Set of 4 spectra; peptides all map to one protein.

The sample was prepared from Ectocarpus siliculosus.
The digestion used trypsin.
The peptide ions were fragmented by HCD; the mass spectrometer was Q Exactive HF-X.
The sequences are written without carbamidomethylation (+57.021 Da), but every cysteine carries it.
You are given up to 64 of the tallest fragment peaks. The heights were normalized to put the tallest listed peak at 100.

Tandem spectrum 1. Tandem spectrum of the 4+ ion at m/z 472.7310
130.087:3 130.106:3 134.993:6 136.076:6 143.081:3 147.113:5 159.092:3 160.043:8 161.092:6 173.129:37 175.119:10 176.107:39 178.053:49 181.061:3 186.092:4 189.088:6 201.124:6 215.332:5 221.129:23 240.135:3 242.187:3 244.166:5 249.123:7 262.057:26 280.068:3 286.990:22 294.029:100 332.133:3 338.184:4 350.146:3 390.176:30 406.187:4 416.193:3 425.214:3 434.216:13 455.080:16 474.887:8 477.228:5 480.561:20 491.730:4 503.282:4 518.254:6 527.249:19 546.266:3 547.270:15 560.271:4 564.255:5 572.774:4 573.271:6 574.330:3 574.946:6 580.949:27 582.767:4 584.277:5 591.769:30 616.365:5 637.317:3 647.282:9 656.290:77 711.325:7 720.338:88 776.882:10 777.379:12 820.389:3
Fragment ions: 143.081 [int(AA)], 161.092 [int(TS-CO)], 173.129 [int(SI-CO)], 175.119 [y1], 189.088 [int(TS)], 201.124 [int(SI)], 221.129 [a2], 242.187 [int(IK)], 249.123 [b2], 406.187 [y3], 425.214 [y7-H2O^2], 434.216 [y7^2], 477.228 [y4], 480.561 [y12^3], 491.730 [y8^2], 518.254 [y13^3], 527.249 [y9^2], 547.270 [y14^3], 564.255 [y5], 580.949 [y15^3], 582.767 [y10-H2O^2], 591.769 [y10^2], 647.282 [y11-H2O^2], 656.290 [y11^2], 711.325 [y6], 720.338 [y12^2], 776.882 [y13^2], 777.379 [b14^2], 820.389 [y14^2]
Leading candidate: FTSIKEEADRFSAACR [99%]

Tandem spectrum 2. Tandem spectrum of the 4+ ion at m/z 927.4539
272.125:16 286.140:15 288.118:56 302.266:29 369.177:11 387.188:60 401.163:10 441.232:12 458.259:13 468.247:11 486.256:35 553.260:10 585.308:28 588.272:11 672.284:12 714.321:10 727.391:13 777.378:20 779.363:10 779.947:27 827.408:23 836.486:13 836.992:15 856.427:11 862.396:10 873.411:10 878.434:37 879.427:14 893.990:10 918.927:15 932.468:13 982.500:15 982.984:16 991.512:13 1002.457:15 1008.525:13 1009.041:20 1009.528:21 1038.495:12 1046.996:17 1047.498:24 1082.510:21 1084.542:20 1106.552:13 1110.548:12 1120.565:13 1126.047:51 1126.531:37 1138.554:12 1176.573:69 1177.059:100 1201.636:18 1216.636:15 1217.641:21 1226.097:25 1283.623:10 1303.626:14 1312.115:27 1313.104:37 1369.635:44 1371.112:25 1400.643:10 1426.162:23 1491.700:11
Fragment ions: 272.125 [int(AAE)], 286.140 [int(GEV)], 288.118 [b3], 369.177 [b4-H2O], 387.188 [b4], 401.163 [int(LDGD)], 458.259 [a5], 468.247 [b5-H2O], 486.256 [b5], 714.321 [y5], 727.391 [b8], 827.408 [y6], 856.427 [b9], 982.500 [y17^2], 1038.495 [y18-NH3^2], 1046.996 [y18^2], 1047.498 [y18^2 13C], 1082.510 [y19^2], 1084.542 [b11], 1126.047 [y20^2], 1176.573 [y21^2], 1226.097 [y22^2], 1283.623 [y23^2], 1303.626 [b26-NH3^2], 1312.115 [b26^2], 1369.635 [y25^2], 1426.162 [y26^2]
Leading candidate: TGEVVVAAELDGDVTSAELTVNHAEDSAVLEVCHR[+14.0157] [95%]

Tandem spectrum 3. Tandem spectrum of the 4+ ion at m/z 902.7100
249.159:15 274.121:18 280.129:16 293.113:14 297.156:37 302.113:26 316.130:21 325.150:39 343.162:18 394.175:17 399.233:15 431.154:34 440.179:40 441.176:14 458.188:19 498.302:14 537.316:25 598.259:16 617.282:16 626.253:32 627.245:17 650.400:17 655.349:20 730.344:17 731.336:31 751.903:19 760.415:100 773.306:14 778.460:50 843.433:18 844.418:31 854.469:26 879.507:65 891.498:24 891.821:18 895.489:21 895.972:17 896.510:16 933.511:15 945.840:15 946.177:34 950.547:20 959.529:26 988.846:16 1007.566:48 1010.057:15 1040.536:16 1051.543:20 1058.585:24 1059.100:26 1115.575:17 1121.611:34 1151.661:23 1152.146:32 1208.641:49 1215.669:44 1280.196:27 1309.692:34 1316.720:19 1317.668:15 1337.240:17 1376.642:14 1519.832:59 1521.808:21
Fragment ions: 274.121 [int(DW-CO)], 293.113 [int(EY)], 302.113 [int(DW)], 316.130 [int(WE)], 325.150 [b3-H2O], 343.162 [b3], 399.233 [int(VKGN)], 440.179 [b4-H2O], 458.188 [b4], 537.316 [y4], 626.253 [b5-H2O], 627.245 [b5-NH3], 650.400 [y5], 655.349 [y13^2], 751.903 [y15-NH3^2], 760.415 [y15^2], 773.306 [b6], 778.460 [y7], 879.507 [y8], 891.498 [y26^3], 895.489 [y18^2], 933.511 [y9-NH3], 945.840 [y27^3], 946.177 [y27^3 13C], 950.547 [y9], 959.529 [y19^2], 988.846 [y28^3], 1007.566 [y10], 1058.585 [y21^2], 1121.611 [y11], 1208.641 [y12], 1215.669 [y24^2], 1280.196 [y25^2], 1309.692 [y13], 1519.832 [y15]
Leading candidate: ENVDWEYLEGAWVVKGNVPLTSNGATGAISFKR [99%]

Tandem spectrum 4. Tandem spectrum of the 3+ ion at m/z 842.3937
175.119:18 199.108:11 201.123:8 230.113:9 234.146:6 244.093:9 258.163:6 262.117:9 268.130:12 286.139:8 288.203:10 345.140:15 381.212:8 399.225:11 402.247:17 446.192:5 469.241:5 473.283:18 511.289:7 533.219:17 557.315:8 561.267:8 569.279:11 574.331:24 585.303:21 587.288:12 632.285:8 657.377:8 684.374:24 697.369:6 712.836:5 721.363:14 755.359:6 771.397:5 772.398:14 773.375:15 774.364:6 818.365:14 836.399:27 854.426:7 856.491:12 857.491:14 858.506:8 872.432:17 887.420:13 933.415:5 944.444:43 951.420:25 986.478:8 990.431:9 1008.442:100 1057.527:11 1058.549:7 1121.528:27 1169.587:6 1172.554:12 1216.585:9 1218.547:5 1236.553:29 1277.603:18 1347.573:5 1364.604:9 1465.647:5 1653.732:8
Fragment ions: 175.119 [y1], 199.108 [int(PT)], 201.123 [int(SL)], 230.113 [int(TQ)], 244.093 [int(QD)], 268.130 [int(PTS-H2O)], 286.139 [int(PTS)], 288.203 [y2], 345.140 [int(TQD)], 399.225 [int(PTSL)], 402.247 [y3], 446.192 [int(TTQD)], 473.283 [y4], 561.267 [y10^2], 569.279 [b6-H2O], 574.331 [y5], 585.303 [int(PTSLW)], 587.288 [b6], 684.374 [int(PTSLWV)], 721.363 [y6], 755.359 [b7-H2O], 772.398 [y7-CH4SO], 773.375 [b7], 818.365 [y15-H2O^2], 836.399 [y7], 854.426 [b8-H2O], 872.432 [b8], 887.420 [y8-CH4SO], 933.415 [y8-H2O], 944.444 [y9-CH4SO], 951.420 [y8], 990.431 [y9-H2O], 1008.442 [y9], 1057.527 [y10-CH4SO], 1121.528 [y10], 1172.554 [y11-CH4SO], 1218.547 [y11-H2O], 1236.553 [y11], 1347.573 [y12-NH3], 1364.604 [y12], 1465.647 [y13], 1653.732 [y15]
Leading candidate: GMPTSLWVSTTQDLGDDM[+15.9949]TANLR [99%]

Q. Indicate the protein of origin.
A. Adhesin domain-containing protein (Esi_0024_0144, D8LJ91).

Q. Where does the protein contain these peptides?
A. FTSIKEEADRFSAACR (31-46), GMPTSLWVSTTQDLGDDMTANLR (99-121), TGEVVVAAELDGDVTSAELTVNHAEDSAVLEVCHR (183-217), ENVDWEYLEGAWVVKGNVPLTSNGATGAISFKR (256-288).

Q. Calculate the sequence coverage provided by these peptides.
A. They cover 37% of the protein, 107 of its 292 residues.